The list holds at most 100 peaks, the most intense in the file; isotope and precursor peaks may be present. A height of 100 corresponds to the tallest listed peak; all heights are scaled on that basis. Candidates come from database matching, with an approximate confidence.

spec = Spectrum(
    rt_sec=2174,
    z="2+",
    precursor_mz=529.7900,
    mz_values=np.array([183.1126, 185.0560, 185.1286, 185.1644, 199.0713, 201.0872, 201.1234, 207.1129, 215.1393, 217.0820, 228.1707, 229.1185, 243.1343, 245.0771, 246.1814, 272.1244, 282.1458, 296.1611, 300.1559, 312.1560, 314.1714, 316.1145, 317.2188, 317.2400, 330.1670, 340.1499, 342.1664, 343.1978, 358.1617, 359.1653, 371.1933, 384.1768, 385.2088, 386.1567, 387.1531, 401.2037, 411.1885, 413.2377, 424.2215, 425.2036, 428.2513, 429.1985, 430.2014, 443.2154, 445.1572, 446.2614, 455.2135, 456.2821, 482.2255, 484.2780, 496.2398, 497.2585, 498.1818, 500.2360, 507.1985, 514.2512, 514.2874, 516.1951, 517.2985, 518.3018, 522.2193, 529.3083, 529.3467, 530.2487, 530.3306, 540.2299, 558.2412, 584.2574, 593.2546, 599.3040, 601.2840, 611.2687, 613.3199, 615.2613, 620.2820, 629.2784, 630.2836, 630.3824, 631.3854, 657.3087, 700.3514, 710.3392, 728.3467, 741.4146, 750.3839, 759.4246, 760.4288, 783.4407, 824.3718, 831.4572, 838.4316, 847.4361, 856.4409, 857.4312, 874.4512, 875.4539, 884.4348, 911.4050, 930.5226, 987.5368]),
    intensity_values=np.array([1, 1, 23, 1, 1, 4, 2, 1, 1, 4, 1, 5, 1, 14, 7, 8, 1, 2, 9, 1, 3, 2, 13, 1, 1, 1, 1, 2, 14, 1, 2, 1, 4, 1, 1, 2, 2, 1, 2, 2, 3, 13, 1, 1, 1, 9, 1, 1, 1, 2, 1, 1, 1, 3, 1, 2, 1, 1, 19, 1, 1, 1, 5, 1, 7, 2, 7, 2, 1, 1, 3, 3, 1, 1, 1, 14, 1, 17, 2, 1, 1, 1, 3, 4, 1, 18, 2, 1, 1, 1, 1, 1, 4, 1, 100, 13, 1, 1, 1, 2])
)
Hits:
1) AIDELAEAVK (0.99)
Modified residues: none
Formula: C46H79N11O17
Calculated mass: 1057.5655 Da
Precursor mass error: -0.1 ppm
Cleavages seen: 8 of 9
Order not shown by the fragments: V9-K10
Explained peaks:
185.1286 b2
201.0872 int. AE
201.1234 int. ID-CO
215.1393 int. EL-CO
217.0820 int. DE-CO
228.1707 y2-H2O
229.1185 int. ID
243.1343 int. EL
245.0771 int. DE
246.1814 y2
272.1244 int. AEA
282.1458 b3-H2O
296.1611 int. ELA-H2O
300.1559 b3
314.1714 int. ELA
317.2188 y3
340.1499 int. IDE-H2O
358.1617 int. IDE
359.1653 int. IDE M+1
371.1933 int. AEAV
385.2088 int. LAEA
401.2037 a4
411.1885 b4-H2O
428.2513 y4-H2O
429.1985 b4
430.2014 b4 M+1
443.2154 int. ELAE
446.2614 y4
517.2985 y5
518.3018 y5 M+1
613.3199 b6
630.3824 y6
631.3854 y6 M+1
741.4146 y7-H2O
759.4246 y7
760.4288 y7 M+1
856.4409 y8-H2O
857.4312 y8-NH3
874.4512 y8
875.4539 y8 M+1
987.5368 y9

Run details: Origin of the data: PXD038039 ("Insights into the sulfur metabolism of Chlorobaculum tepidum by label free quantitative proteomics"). The sample was taken from Chlorobaculum tepidum TLS. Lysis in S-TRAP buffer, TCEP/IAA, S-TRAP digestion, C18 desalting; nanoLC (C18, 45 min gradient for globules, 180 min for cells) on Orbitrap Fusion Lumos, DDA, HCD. Conditions of this sample: material: extracellular sulfur globules; time: 20 hours post incubation. The enzyme used for digestion was trypsin. Fragmentation technique: HCD.